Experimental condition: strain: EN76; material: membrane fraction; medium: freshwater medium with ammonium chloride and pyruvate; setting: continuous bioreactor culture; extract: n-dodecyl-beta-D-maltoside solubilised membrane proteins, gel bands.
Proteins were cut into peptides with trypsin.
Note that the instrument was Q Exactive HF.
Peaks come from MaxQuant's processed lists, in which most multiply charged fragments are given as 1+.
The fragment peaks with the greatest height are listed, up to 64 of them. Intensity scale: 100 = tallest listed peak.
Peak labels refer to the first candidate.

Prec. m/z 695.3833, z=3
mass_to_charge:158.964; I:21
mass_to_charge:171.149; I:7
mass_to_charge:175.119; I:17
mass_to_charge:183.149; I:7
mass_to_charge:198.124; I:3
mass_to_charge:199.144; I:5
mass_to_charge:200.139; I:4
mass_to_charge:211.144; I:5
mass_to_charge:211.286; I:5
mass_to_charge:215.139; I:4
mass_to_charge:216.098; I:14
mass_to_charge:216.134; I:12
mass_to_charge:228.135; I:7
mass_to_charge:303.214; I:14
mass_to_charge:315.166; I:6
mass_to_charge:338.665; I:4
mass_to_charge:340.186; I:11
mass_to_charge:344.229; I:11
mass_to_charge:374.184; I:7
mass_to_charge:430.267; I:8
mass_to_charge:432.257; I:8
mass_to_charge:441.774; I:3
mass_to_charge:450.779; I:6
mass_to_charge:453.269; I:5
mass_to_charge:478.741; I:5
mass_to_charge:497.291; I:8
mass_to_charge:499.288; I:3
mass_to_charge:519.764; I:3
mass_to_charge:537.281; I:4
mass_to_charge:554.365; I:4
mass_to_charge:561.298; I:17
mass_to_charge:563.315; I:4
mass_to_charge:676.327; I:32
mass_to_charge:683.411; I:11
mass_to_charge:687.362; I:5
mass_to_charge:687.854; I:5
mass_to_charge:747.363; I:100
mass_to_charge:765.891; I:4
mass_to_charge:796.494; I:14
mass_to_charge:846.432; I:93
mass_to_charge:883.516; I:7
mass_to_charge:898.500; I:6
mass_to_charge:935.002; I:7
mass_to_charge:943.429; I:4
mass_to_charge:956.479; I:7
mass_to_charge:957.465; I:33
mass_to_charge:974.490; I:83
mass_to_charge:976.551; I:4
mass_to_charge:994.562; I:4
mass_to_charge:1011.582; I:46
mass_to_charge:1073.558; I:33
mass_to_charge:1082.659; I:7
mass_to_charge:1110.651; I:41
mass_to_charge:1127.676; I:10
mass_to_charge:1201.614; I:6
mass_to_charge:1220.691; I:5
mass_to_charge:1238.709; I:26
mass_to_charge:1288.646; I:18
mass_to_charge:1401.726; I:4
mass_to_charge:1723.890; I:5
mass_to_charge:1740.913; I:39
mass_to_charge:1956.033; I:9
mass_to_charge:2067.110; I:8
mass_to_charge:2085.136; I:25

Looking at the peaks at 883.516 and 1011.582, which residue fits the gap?
Gap: 128.066 | Match: glutamine (Q) | Residue mass: 128.059

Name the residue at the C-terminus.
Arginine, written R.

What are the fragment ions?
175.119 (y1), 303.214 (y2), 432.257 (y3), 561.298 (y4), 676.327 (y5), 338.665 (y5++), 747.363 (y6), 374.184 (y6++), 846.432 (y7), 974.490 (y8), 1073.558 (y9), 537.281 (y9++), 1201.614 (y10), 1288.646 (y11), 1401.726 (y12), 765.891 (y13++), 1740.913 (y15), 935.002 (y16++), 1956.033 (y17), 216.134 (b2), 344.229 (b3), 554.365 (b5), 683.411 (b6), 796.494 (b7), 883.516 (b8), 1011.582 (b9), 1110.651 (b10), 1238.709 (b11), 956.479 (y8-H2O), 957.465 (y8-NH3), 478.741 (y8-H2O++), 1723.890 (y15-NH3), 198.124 (b2-H2O), 994.562 (b9-NH3), 497.291 (b9-H2O++), 1220.691 (b11-H2O), 1082.659 (a10), 183.149 (internal-PI-CO), 200.139 (internal-QV-CO), 211.144 (internal-PI), 216.098 (internal-SQ), 228.135 (internal-QV), 315.166 (internal-SQV), 340.186 (internal-PIE), 453.269 (internal-PIEI)

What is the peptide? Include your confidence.
1) KSKPIEISQVQVADEEKR	0.99

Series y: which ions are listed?
y1, y2, y3, y4, y5, y6, y7, y8, y9, y10, y11, y12, y13, y15, y16 and y17.

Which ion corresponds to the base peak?
mz=747.363; ion=y6; description=the last 6 residues (ADEEKR), charge 1+

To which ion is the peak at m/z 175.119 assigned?
You are looking at y1 at m/z 175.119, which corresponds to the last residue (R), charge 1+.

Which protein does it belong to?
succinate dehydrogenase (sdhA, A0A060HMQ1), residues 411 to 428.